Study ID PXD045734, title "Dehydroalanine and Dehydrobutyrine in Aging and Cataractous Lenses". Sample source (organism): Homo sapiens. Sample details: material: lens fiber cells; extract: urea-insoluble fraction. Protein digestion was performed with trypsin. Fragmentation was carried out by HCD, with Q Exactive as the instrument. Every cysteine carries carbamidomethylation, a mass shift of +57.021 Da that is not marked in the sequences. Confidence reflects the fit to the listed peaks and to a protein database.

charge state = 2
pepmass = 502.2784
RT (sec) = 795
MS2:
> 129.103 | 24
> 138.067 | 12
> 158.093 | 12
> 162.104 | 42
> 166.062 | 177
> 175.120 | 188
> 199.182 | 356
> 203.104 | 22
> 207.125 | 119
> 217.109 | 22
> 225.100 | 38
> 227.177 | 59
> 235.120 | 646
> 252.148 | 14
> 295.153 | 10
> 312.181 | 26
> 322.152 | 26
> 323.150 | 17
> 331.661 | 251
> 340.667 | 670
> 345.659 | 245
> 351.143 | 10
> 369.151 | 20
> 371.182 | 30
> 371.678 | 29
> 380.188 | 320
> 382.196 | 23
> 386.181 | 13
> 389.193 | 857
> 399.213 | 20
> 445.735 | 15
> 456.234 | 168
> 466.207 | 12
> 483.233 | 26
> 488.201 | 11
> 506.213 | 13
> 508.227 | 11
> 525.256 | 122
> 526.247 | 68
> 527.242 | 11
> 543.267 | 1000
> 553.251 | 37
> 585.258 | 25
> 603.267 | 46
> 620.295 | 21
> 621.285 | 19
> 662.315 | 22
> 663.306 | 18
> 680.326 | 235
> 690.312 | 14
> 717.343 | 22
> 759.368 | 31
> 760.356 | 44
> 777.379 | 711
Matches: {"LIPHSGSHR": "99%"}
Elemental formula: C43H70N16O12 | Mass error: +6.3 ppm | Backbone bonds with an ion: 8 of 8 | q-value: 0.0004 | Protein match: Gamma-crystallin D (CRYGD, P07320) | Neutral mass: 1002.542 Da | Stretches of unproven order: none
What each peak is:
ion	m/z
y5	543.267
y7^2	389.193
y7	777.379
y6^2	340.667
PH internal	235.120
a2	199.182
y7-18^2	380.188
y6-18^2	331.661
y6	680.326
y1	175.120
y4	456.234
y5-18	525.256
PH-28 internal	207.125
b2	227.177
PHSGSH internal	603.267
y7-17	760.356
HS internal	225.100
y7-18	759.368
y2	312.181
PHS internal	322.152
y6-18	662.315
HSGS internal	369.151
y3	399.213
y6-17	663.306
y8^2	445.735
PHSGS internal	466.207
y1-17	158.093
y2-17	295.153